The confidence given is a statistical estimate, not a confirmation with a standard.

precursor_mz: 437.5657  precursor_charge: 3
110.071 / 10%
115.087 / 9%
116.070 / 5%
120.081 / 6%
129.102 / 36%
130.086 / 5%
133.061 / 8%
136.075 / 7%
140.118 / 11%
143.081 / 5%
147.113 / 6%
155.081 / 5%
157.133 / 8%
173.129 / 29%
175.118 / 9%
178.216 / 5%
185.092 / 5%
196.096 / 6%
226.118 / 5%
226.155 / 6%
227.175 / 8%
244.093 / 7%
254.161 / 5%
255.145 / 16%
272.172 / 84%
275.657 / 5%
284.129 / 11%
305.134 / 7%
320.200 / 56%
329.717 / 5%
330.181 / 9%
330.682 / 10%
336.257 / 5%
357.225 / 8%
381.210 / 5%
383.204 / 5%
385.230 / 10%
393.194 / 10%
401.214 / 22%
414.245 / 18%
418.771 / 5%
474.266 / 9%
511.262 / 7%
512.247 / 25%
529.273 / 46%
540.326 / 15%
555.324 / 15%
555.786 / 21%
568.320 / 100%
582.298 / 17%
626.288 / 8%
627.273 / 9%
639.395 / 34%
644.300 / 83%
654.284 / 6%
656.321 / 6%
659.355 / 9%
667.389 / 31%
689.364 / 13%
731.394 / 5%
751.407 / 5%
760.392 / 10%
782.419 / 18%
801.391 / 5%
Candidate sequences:
- SIRGPGVDQEPR | 99%
Elemental formula: C54H91N19O19 | Calculated monoisotopic mass: 1309.6739 Da | Explained intensity: 61% | Bond coverage: 9 of 11 | Observed mass: 1309.675 Da | Order taken from the database: S1-I2, P5-G6
Peak annotations:
mz,ion
175.118,y1
272.172,y2
401.214,y3
529.273,y4
644.300,y5
555.786,y10++
357.225,b3
414.245,b4
568.320,b6
667.389,b7
782.419,b8
254.161,y2-H2O
255.145,y2-NH3
383.204,y3-H2O
511.262,y4-H2O
512.247,y4-NH3
626.288,y5-H2O
627.273,y5-NH3
275.657,b6-H2O++
173.129,a2
540.326,a6
639.395,a7
155.081,int. GP
244.093,int. DQ

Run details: Biological source: Homo sapiens. Sample conditions: extract: HLA-I bound peptides (immunoprecipitation). The spectra come from peptides that were not subjected to protease digestion. Fragment spectra were generated by HCD and measured on Orbitrap Fusion Lumos.